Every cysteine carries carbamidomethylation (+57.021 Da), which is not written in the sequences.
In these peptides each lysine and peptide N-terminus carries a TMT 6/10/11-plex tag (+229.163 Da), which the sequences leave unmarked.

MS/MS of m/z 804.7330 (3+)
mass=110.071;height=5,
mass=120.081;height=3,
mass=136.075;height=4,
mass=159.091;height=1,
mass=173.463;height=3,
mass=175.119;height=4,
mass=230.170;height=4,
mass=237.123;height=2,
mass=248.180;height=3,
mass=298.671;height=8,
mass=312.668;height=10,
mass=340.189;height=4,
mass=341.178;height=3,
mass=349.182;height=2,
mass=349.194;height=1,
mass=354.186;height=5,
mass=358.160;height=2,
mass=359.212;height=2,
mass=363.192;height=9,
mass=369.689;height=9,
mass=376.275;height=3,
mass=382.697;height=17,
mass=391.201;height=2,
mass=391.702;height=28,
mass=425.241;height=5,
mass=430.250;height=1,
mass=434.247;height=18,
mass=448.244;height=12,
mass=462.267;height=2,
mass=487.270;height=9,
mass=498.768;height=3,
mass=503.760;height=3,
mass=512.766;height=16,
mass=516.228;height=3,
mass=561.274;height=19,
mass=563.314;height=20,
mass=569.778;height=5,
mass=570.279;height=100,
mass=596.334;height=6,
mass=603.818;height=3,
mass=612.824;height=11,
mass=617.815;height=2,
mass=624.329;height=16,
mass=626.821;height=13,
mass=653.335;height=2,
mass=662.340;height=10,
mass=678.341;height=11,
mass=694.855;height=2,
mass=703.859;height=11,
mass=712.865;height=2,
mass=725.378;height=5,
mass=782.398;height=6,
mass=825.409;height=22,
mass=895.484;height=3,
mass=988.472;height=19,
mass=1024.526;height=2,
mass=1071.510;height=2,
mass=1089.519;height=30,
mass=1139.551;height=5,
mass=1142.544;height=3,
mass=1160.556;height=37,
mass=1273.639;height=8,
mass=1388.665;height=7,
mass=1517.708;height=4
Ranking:
#1 EAGHTGIEDIATYFDTLSSR | 0.99
Modified residues: only the fixed ones; Molecular formula: C102[13C]4H163N26[15N]O37; Theoretical neutral mass: 2411.1808 Da; Precursor error: -1.5 ppm; Backbone bonds with an ion: 18 of 19; Measured neutral mass: 2411.177 Da; Residues the ladder does not order: none
Assigned peaks: H immonium 110.07 | F immonium 120.08 | Y immonium 136.08 | y_1 175.12 | tag ion 230.17 | b_4(2+) 312.67 | y_3 349.18 | b_5-18(2+) 354.19 | internal-IED 358.16 | b_1 359.21 | b_5(2+) 363.19 | b_6-18(2+) 382.70 | b_6(2+) 391.70 | b_2 430.25 | b_7(2+) 448.24 | y_4 462.27 | b_3 487.27 | b_8-18(2+) 503.76 | b_8(2+) 512.77 | b_9-18(2+) 561.27 | y_5 563.31 | b_9(2+) 570.28 | a_4 596.33 | b_10-18(2+) 617.82 | b_4 624.33 | b_10(2+) 626.82 | b_11-18(2+) 653.34 | b_11(2+) 662.34 | y_6 678.34 | b_12-18(2+) 703.86 | b_12(2+) 712.87 | b_5 725.38 | b_6 782.40 | y_7 825.41 | b_7 895.48 | y_8 988.47 | b_8 1024.53 | y_9-18 1071.51 | y_9 1089.52 | b_9 1139.55 | y_10-18 1142.54 | y_10 1160.56 | y_11 1273.64 | y_12 1388.67 | y_13 1517.71

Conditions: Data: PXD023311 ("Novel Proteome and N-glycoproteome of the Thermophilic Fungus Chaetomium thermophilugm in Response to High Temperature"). This sample is of Thermochaetoides thermophila origin. Digestion was done with trypsin. MS2 spectra: HCD, acquired on Q Exactive Plus.